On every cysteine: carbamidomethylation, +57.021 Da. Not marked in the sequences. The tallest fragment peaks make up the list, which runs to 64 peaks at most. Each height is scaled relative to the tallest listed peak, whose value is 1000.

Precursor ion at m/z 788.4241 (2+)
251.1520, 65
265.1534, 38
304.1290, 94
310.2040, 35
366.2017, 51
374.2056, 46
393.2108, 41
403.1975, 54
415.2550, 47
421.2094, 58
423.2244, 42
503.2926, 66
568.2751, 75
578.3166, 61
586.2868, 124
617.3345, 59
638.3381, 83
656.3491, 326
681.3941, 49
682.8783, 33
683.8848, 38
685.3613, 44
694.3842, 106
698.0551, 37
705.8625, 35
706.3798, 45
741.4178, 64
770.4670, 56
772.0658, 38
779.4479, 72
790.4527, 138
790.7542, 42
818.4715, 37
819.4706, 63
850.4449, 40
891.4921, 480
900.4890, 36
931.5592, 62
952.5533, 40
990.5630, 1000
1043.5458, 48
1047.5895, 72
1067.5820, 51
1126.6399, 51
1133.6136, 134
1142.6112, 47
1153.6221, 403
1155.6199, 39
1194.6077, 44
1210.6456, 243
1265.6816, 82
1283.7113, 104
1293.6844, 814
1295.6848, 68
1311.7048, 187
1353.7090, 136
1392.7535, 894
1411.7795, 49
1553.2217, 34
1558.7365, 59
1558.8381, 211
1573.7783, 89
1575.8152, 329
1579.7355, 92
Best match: HLPESLK(hib)VYGTVF (very likely, 90%)
PTMs: hydroxyisobutyrylation on K7; Chemical formula: C75H114N16O21; Calculated mass: 1574.8344 Da; Species: Mus musculus; Neutral mass: 1574.834 Da; Termini: one end was not made by the enzyme
Identified fragments: {"b2+": 251.15, "y2+": 265.15, "y3+": 366.20, "SLK(hib) internal": 415.26, "VYGT internal": 421.21, "y4+": 423.22, "y5-H2O+": 568.28, "y5+": 586.29, "b11++": 656.35, "y6+": 685.36, "b7+": 891.49, "b8+": 990.56, "b9+": 1153.62, "b10+": 1210.65, "b11-H2O+": 1293.68, "b11+": 1311.70, "b12-H2O+": 1392.75}

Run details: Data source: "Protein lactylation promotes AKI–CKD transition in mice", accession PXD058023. In terms of species, the sample is from Mus musculus. The sample: material: kidney. The digesting enzyme was trypsin. The spectra were recorded on timsTOF Pro. Fragments with a clear isotope pattern were recalculated as singly charged ions.